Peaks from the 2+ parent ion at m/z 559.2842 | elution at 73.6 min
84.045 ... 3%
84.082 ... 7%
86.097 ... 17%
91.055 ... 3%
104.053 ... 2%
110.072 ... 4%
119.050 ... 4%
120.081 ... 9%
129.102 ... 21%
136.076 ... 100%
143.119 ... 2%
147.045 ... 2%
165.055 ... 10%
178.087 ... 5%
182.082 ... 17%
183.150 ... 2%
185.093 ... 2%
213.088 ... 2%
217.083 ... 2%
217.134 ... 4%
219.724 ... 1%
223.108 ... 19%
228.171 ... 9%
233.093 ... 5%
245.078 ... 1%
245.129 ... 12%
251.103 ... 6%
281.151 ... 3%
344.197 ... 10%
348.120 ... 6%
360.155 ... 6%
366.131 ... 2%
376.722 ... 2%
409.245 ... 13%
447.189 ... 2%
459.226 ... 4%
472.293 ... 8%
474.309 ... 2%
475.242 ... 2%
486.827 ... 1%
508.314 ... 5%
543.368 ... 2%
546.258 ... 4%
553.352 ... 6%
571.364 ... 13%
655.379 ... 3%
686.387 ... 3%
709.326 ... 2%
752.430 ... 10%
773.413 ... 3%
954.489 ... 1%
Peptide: YSDPFVKVY (very high)
Mass error: +4.2 ppm; Explained intensity: 74%; Bond coverage: 8 of 8; Organism: Homo sapiens; Residues whose order the peaks leave open: none
Annotation:
84.045 ... 3% <none>
84.082 ... 7% <immonium K-NH3>
86.097 ... 17% <none>
91.055 ... 3% <none>
104.053 ... 2% <none>
110.072 ... 4% <none>
119.050 ... 4% <none>
120.081 ... 9% <immonium F>
129.102 ... 21% <none>
136.076 ... 100% <immonium Y>
143.119 ... 2% <none>
147.045 ... 2% <none>
165.055 ... 10% <none>
178.087 ... 5% <none>
182.082 ... 17% <y1>
183.150 ... 2% <none>
185.093 ... 2% <internal-DP-CO>
213.088 ... 2% <internal-DP>
217.083 ... 2% <none>
217.134 ... 4% <internal-PF-CO>
219.724 ... 1% <none>
223.108 ... 19% <a2>
228.171 ... 9% <internal-VK>
233.093 ... 5% <b2-H2O>
245.078 ... 1% <none>
245.129 ... 12% <internal-PF>
251.103 ... 6% <b2>
281.151 ... 3% <y2>
344.197 ... 10% <internal-PFV>
348.120 ... 6% <b3-H2O>
360.155 ... 6% <internal-DPF>
366.131 ... 2% <b3>
376.722 ... 2% <y6++>
409.245 ... 13% <y3>
447.189 ... 2% <internal-SDPF>
459.226 ... 4% <internal-DPFV>
472.293 ... 8% <internal-PFVK>
474.309 ... 2% <internal-FVKV>
475.242 ... 2% <none>
486.827 ... 1% <none>
508.314 ... 5% <y4>
543.368 ... 2% <none>
546.258 ... 4% <none>
553.352 ... 6% <none>
571.364 ... 13% <internal-PFVKV>
655.379 ... 3% <y5>
686.387 ... 3% <none>
709.326 ... 2% <b6>
752.430 ... 10% <y6>
773.413 ... 3% <none>
954.489 ... 1% <y8>

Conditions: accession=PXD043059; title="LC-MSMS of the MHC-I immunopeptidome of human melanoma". The analysed material came from Homo sapiens. Sample conditions: extract: MHC class I immunoprecipitated peptides. Data were acquired on peptides that had not been treated with a protease. These spectra were measured on orbitrap.